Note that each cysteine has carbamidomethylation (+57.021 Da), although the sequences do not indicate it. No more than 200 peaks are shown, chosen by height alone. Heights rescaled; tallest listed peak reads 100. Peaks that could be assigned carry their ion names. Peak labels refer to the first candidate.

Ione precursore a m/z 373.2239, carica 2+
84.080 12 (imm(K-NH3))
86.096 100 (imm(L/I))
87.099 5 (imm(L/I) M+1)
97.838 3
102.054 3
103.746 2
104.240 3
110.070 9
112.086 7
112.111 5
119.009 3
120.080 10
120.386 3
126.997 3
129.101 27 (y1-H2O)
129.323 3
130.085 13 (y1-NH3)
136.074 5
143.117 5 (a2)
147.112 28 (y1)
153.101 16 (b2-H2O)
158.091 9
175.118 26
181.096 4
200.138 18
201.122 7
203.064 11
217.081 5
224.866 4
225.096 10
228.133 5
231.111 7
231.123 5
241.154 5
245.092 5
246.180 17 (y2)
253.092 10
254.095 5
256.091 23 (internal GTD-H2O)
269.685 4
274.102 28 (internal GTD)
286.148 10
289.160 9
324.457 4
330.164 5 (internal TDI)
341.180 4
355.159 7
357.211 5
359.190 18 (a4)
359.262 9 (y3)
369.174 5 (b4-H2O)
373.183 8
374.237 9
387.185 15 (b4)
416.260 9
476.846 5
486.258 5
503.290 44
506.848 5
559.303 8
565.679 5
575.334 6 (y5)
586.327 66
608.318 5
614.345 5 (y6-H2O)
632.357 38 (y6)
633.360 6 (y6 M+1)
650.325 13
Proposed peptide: LGTDIVK [0.95]
Modifications: none | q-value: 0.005 | Protein: succinate dehydrogenase (Fjoh_0676, A5FM52) | Protein positions: 393-399 | Taxon: Flavobacterium johnsoniae | Measured neutral mass: 744.433 Da

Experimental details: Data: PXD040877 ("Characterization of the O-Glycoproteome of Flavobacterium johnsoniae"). This sample is of Flavobacterium johnsoniae UW101 origin. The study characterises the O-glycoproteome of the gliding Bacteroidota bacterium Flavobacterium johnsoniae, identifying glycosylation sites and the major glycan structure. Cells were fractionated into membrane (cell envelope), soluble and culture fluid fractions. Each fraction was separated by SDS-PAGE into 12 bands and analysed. Recorded for this sample: strain: UW101; material: soluble fraction; extract: SDS-PAGE gel bands, trypsin digest. Proteolysis was carried out with trypsin. The mass spectrometer was Orbitrap Fusion Lumos.